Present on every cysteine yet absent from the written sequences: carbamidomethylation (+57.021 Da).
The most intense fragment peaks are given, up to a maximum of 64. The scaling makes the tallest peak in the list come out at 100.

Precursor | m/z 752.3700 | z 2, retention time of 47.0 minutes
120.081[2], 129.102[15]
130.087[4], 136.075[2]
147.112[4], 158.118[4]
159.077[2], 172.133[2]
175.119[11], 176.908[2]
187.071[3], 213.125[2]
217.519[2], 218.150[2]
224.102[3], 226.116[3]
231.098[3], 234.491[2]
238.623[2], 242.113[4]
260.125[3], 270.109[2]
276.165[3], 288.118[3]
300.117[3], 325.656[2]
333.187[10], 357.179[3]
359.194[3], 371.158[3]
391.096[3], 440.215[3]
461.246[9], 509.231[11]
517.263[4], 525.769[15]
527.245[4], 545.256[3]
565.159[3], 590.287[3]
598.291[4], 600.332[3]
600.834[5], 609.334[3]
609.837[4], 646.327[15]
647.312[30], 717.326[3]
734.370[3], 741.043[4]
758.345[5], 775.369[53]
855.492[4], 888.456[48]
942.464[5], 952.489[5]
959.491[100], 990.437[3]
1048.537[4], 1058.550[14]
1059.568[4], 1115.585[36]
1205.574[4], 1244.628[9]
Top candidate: ASTEGVAIQGQ[+0.9840]QGTR
Reliability: fairly high, 95%
Monoisotopic mass: 1502.7325 Da
Precursor error: -4.7 ppm
Cleavages seen: 13 of 14
From protein: Nuclear pore complex protein Nup205 (NUP205, Q92621)
Assigned peaks: 159.077: b2, 175.119: y1, 187.071: int(EG), 231.098: int(TE), 242.113: b3-H2O, 260.125: b3, 270.109: int(TEG-H2O), 276.165: y2, 288.118: int(TEG), 333.187: y3, 357.179: int(EGVA), 371.158: b4-H2O, 461.246: y4, 517.263: a6, 527.245: b6-H2O, 545.256: b6, 590.287: y5, 598.291: b7-H2O, 647.312: y6, 758.345: y7-NH3, 775.369: y7, 888.456: y8, 942.464: y9-NH3, 959.491: y9, 1058.550: y10, 1115.585: y11, 1244.628: y12

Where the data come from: The sample derives from Homo sapiens. Conditions of this sample: run type: fraction series; strain: HEK293; material: cells; dose: 250 µg peptide; fraction: 05. The proteins underwent trypsin digestion. Precursors were fragmented using HCD.